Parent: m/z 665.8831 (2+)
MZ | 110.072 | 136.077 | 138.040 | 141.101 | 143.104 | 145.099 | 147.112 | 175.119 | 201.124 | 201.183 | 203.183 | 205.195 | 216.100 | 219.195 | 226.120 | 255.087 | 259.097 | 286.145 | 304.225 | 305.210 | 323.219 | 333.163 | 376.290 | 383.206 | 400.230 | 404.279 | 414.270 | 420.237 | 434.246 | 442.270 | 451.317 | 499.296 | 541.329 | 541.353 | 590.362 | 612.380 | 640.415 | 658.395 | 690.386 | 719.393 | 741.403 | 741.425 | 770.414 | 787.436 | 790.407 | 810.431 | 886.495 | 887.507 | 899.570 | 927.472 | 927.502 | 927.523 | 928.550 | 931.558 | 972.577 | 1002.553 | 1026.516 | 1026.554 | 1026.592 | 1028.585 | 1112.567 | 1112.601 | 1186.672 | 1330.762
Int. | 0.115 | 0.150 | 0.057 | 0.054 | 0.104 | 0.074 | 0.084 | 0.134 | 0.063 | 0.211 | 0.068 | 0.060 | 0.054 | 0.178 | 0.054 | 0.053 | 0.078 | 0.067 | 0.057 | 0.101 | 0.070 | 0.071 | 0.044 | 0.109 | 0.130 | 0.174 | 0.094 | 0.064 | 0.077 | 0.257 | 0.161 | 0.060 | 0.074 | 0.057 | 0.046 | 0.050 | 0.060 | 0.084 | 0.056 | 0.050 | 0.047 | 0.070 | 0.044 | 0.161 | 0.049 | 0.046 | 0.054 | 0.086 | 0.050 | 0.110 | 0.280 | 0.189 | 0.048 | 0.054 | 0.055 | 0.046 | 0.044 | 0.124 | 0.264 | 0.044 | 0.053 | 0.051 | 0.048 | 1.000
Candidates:
* [+304.2054]-VWELVPQR [99%]
Modifications: an iTRAQ 8-plex tag on the N-terminus
Calculated mass: 1329.7712 Da
Intensity explained: 20%
Cleavages seen: 6 of 7
Species: Arachis hypogaea
Neutral mass: 1329.752 Da
Fragment ions: 175.119 -> y1, 305.210 -> intact tag, 376.290 -> a1, 383.206 -> y3-NH3, 400.230 -> y3, 404.279 -> b1, 499.296 -> y4, 590.362 -> b2, 612.380 -> y5, 719.393 -> b3, 741.425 -> y6, 927.502 -> y7, 931.558 -> b5

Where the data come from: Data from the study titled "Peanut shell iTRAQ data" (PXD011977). The sample was prepared from Arachis hypogaea. Recorded for this sample: run type: fraction series; material: shell; extract: high-pH reversed-phase peptide fraction; itraq channels: mixed treatment conditions. Cleavage enzyme: trypsin. Run on TripleTOF 5600.